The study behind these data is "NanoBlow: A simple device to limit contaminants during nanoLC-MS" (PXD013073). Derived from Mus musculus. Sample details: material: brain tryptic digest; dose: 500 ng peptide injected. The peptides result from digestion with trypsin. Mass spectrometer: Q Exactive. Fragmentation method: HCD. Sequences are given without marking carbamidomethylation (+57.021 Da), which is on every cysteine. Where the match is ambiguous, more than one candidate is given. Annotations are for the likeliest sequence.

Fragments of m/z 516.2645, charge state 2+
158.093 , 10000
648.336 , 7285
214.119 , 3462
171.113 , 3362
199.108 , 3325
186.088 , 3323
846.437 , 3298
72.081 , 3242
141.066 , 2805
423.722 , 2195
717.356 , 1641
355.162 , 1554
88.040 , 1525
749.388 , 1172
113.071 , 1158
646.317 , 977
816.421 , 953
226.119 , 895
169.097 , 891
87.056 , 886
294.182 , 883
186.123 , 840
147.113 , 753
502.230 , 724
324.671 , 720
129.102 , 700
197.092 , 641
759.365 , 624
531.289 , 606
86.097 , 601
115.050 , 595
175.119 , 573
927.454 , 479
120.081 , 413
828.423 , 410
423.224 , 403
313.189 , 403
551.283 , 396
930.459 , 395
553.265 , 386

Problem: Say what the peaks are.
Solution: 147.113: y1 | 294.182: y2 | 423.224: y3 | 551.283: y4 | 648.336: y5 | 324.671: y5++ | 749.388: y6 | 846.437: y7 | 423.722: y7++ | 186.088: b2 | 129.102: y1-H2O | 828.423: y7-H2O | 87.056: a1 | 158.093: a2 | 169.097: AP internal | 171.113: PT-CO internal | 199.108: PT internal | 226.119: PQ internal | 355.162: PQE internal | 502.230: PQEF internal | 553.265: PTPQE internal | 120.081: Imm-F

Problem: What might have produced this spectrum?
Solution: NAPTPQEFK 0.99

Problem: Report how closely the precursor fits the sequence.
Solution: The calculated value is m/z 516.2615, and the resulting error is +5.9 ppm.

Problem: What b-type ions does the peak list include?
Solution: b2.